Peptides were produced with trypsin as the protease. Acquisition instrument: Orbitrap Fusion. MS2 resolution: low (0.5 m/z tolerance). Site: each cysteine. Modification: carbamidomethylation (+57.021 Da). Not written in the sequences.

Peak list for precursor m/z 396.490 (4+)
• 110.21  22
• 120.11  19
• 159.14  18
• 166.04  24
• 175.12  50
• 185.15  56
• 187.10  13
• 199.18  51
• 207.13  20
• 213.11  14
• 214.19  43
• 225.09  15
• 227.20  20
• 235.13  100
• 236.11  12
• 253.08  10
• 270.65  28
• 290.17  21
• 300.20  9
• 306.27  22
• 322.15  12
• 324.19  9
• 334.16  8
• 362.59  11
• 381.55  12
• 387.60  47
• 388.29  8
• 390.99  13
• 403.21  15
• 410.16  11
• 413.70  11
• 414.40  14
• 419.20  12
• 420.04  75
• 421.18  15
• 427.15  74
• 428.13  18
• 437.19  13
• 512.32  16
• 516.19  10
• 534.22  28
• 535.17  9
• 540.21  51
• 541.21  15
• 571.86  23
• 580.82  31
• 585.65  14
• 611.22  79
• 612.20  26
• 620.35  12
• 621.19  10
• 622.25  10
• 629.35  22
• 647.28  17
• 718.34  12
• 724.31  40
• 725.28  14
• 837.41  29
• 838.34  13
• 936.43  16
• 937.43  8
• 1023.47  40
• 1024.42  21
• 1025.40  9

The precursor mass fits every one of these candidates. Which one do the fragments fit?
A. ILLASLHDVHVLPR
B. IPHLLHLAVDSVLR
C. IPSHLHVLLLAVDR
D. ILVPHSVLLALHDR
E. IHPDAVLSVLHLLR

D (ILVPHSVLLALHDR).

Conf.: very high
Peak assignments: y1 +R at 175.12 | y2 +D at 290.17 | y3 +H at 427.15 | y3++ at 214.19 | y4 +L at 540.21 | y4++ at 270.65 | y5 +A at 611.22 | y5++ at 306.27 | y6 +L at 724.31 | y6++ at 362.59 | y7 +L at 837.41 | y7++ at 419.20 | y8 +V at 936.43 | y9 +S at 1023.47 | y9++ at 512.32 | y10++ +H at 580.82 | y10+++ at 387.60 | y11+++ +P at 420.04 | b2 +IL at 227.20 | b6++ at 324.19 | a2 at 199.18 | y7-H2O++ or y3-NH3 at 410.16 | b6-H2O or y11++ at 629.35 | b6 or b12++ at 647.28 | y3 isotope at 428.13 | y4 isotope at 541.21 | y5 isotope at 612.20 | y6 isotope at 725.28 | y7 isotope at 838.34 | y8 isotope at 937.43 | y9 isotope at 1024.42